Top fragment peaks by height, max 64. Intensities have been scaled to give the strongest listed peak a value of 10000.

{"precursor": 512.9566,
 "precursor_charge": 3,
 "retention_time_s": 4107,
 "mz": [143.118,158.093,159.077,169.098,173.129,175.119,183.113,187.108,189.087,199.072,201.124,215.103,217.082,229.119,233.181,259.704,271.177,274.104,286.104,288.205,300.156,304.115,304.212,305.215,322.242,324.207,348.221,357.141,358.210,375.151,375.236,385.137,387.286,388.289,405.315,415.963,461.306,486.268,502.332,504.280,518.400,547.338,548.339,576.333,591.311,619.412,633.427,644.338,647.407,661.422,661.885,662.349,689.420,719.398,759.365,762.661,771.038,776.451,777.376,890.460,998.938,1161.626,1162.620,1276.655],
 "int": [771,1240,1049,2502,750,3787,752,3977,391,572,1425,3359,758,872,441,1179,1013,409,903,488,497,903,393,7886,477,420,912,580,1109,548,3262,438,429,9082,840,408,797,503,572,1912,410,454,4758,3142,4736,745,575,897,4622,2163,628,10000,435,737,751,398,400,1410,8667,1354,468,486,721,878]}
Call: VDK[TMTpro]LDASESLR
Certainty: 0.99
Could also be: -
Modifications: a TMTpro tag on K3 | Formula: C59[13C]7H114N16[15N]2O23 | Calculated monoisotopic mass: 1535.8480 Da | Intensity explained: 74%
Marked peaks: {"158.093": "y1-NH3", "159.077": "int. AS", "173.129": "int. SL-CO", "175.119": "y1", "183.113": "int. SL-H2O", "187.108": "a2", "189.087": "int. SE-CO", "199.072": "int. SE-H2O", "201.124": "int. SL", "215.103": "b2", "217.082": "int. SE", "229.119": "int. LD", "271.177": "y2-NH3", "274.104": "int. DAS", "286.104": "int. SES-H2O", "288.205": "y2", "300.156": "int. LDA", "304.115": "int. SES", "305.215": "whole tag", "324.207": "b3^2", "358.210": "y3-NH3", "375.151": "int. ASES", "375.236": "y3", "486.268": "y4-H2O", "504.280": "y4", "548.339": "int. DK[TMTpro]", "591.311": "y5", "619.412": "a3", "644.338": "y6-H2O", "647.407": "b3", "661.422": "int. DK[TMTpro]L", "661.885": "y9^2", "662.349": "y6", "719.398": "y10^2", "759.365": "y7-H2O", "776.451": "int. DK[TMTpro]LD", "777.376": "y7", "890.460": "y8"}

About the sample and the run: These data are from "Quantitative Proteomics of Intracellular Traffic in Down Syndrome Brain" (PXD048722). The biological source of the sample is Mus musculus. Cortex synaptic (Triton-insoluble) fraction; urea/thiourea extraction, barocycler trypsin digestion, TMTpro 16plex labelling, high-pH reversed-phase fractionation with concatenation; nanoLC C18 on Orbitrap Eclipse with FAIMS (CV -45/-60/-75), HCD MS2. Sample details: strain: Ts65Dn x B6C3F1 offspring; material: cerebral cortex synaptic fraction; extract: Triton-insoluble synaptic fraction. The proteins had been digested by trypsin.